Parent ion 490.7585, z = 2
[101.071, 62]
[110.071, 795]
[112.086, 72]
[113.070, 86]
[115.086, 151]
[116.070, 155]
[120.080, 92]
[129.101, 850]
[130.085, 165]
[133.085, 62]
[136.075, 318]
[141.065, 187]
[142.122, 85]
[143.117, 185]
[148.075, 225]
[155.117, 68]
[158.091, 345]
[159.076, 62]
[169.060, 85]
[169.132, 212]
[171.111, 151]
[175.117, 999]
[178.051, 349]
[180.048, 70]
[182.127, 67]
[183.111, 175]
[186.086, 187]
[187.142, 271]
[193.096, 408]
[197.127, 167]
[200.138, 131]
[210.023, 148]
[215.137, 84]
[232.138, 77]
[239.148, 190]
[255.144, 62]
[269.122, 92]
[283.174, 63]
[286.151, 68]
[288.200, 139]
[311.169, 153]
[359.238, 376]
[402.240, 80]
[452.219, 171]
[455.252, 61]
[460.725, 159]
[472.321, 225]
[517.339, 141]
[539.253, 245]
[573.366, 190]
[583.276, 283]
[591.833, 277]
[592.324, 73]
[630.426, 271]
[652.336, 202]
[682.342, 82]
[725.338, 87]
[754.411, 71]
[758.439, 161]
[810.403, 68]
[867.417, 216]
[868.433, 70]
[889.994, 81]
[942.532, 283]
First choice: LGGTLSYGGR
ID confidence: 0.99
Molecular formula: C42H69N13O14; Calculated mass: 979.5087 Da; Error: -6.4 ppm; Cleavages seen: 7 of 9; Protein match: Cobalamin biosynthesis protein CobD (cobD, Q9RJ21); Residues: 255-264; Taxon: Streptomyces coelicolor; Order taken from the database: G3-T4, Y7-G8
Assignments:
- 112.086: imm R-NH3
- 136.075: imm Y
- 143.117: a_2
- 158.091: y_1-NH3
- 171.111: b_2
- 175.117: y_1
- 200.138: a_3
- 232.138: y_2
- 311.169: b_4-H2O
- 452.219: y_4
- 539.253: y_5
- 652.336: y_6
- 810.403: y_8
- 867.417: y_9

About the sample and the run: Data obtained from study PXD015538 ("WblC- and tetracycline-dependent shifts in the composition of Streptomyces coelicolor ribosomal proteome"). The sample originates from Streptomyces coelicolor A3(2). Conditions of this sample: strain: A3(2); material: 70S ribosome fraction; genotype: wild type; treatment: untreated. Digestion: trypsin. Spectra from Q Exactive, fragmentation method HCD.